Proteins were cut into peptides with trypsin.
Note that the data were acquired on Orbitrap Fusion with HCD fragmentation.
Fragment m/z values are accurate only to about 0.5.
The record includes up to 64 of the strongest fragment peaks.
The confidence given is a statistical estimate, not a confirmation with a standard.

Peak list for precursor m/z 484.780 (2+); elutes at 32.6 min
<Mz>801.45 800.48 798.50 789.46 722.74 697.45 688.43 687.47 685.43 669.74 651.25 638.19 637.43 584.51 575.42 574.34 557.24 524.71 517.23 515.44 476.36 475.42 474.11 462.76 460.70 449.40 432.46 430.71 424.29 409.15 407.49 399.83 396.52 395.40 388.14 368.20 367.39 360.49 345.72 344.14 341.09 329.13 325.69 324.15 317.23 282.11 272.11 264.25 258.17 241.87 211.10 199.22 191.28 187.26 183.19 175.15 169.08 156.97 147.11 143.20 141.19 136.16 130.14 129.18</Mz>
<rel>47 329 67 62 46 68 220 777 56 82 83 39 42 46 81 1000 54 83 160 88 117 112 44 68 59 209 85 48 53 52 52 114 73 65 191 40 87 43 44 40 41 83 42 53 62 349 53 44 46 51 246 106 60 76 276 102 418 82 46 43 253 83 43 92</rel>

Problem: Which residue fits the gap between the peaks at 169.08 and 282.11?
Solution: Between the peaks lies a gap of 113.03, matching leucine or isoleucine (L/I), for which the residue mass is 113.08.

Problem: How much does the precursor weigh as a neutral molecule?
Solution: First m/z − 1.00728, then × 2: 967.545 Da.

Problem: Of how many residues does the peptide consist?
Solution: 10 residues.

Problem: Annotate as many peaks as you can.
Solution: 175.15 y1 +R, 317.23 y3 +AA, 388.14 y4 +A, 517.23 y5 +E, 574.34 y6 +G, 687.47 y7 +I, 800.48 y8 +I, 449.40 y9^2 +P, 169.08 b2 +AP, 282.11 b3 +I, 395.40 b4 +I, 557.24 y6-NH3, 264.25 b3-H2O, 141.19 a2, 424.29 a5, 575.42 y6 iso1, 688.43 y7 iso1, 801.45 y8 iso1

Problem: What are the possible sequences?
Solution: APIIGEAAAR
Confidence: very strong

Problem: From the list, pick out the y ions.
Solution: y1, y3, y4, y5, y6, y7, y8 and y9.